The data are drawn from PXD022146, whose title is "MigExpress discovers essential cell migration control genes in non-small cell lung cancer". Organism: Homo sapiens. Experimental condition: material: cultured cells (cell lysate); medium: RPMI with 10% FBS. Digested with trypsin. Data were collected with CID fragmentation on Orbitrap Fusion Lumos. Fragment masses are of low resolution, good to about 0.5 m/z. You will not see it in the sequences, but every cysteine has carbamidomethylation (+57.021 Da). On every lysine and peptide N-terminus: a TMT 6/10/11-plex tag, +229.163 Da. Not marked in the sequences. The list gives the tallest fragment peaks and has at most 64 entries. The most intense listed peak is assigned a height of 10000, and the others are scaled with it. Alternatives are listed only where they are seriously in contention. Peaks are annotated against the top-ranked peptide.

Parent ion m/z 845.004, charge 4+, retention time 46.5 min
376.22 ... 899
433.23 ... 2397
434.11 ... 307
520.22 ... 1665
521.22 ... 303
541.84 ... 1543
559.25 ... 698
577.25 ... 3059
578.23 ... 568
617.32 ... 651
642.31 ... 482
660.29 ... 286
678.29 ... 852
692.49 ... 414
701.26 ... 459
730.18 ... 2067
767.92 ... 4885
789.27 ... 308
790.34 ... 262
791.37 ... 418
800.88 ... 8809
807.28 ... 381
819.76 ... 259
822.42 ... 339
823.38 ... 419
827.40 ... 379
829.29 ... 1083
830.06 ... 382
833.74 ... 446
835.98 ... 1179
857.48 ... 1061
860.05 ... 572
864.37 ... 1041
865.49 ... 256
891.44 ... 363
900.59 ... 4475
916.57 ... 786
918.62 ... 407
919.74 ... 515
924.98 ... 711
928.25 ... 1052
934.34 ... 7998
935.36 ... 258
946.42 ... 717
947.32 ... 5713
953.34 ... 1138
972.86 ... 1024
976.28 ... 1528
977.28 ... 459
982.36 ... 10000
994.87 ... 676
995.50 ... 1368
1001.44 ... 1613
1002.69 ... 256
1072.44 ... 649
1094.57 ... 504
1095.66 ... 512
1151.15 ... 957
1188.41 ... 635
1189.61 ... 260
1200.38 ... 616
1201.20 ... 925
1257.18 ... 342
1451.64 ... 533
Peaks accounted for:
mz,ion
376.22,y1
433.23,y2
520.22,y3
577.25,y4
678.29,y5
807.28,y6
864.37,y7
1094.57,b15++
730.18,b15+++
1151.15,b16++
767.92,b16+++
1201.20,b17++
800.88,b17+++
1257.18,b18++
857.48,b19+++
900.59,b20+++
934.34,b21+++
953.34,b22+++
982.36,b23+++
1001.44,b24+++
559.25,y4-H2O
660.29,y5-H2O
789.27,y6-H2O
829.29,y14++ or b3
972.86,b13-H2O++ or b13-NH3++
434.11,y2 13C
521.22,y3 13C
578.23,y4 13C
865.49,y7 13C
Peptide: LKEQLVQAVHDNQILIVIGETGSGK, 99%
Chemical formula: C142[13C]12H261N36[15N]3O44
Theoretical neutral mass: 3375.9698 Da
Share of listed intensity explained: 70%
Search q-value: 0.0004
Neutral mass: 3375.987 Da